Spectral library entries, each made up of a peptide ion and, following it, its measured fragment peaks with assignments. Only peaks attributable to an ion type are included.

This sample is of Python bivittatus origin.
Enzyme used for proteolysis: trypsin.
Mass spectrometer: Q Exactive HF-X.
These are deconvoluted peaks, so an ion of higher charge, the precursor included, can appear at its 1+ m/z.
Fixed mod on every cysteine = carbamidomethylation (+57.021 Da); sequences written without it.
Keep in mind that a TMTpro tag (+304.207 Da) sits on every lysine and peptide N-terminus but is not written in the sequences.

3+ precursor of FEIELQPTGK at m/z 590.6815
120.08 7.39% imm F; 171.11 8.76% int(PT-CO); 199.11 5.47% int(PT); 215.14 2.45% int(EI-CO); 225.12 3.41% int(EI-H2O); 242.15 5.45% int(LQ); 243.13 3.42% int(EI); 305.21 17.65% whole tag;
424.29 2.84% a1; 451.32 20.25% y1; 452.28 14.56% b1; 508.34 35.74% y2; 553.33 4.97% a2; 581.33 50.05% b2; 609.39 30.69% y3; 666.41 5.77% a3;
688.43 6.51% y4-H2O; 694.41 39.72% b3; 706.44 77.10% y4; 795.46 6.41% a4; 816.49 5.01% y5-H2O; 817.47 6.26% y5-NH3; 823.45 100.00% b4; 908.54 3.03% a5;
936.54 7.76% b5; 1064.59 6.84% b6
Probability correct: 99%

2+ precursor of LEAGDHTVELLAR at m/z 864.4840
110.07 26.74% imm H; 112.09 30.14% imm R-NH3; 175.12 61.58% y1; 246.16 10.57% y2; 305.21 60.81% whole tag; 390.30 28.79% a1; 418.30 72.87% b1; 472.32 53.24% y4;
547.34 51.98% b2; 601.37 12.90% y5; 618.38 20.93% b3; 700.43 14.10% y6; 762.43 11.80% a5; 790.43 73.85% b5; 921.52 10.77% y8-NH3; 927.48 15.61% b6;
938.54 100.00% y8; 1010.52 14.90% b7-H2O; 1028.53 34.19% b7; 1053.57 10.67% y9; 1109.59 13.48% b8-H2O; 1110.59 41.58% y10; 1238.63 16.50% b9-H2O; 1256.64 98.62% b9
Probability correct: 99%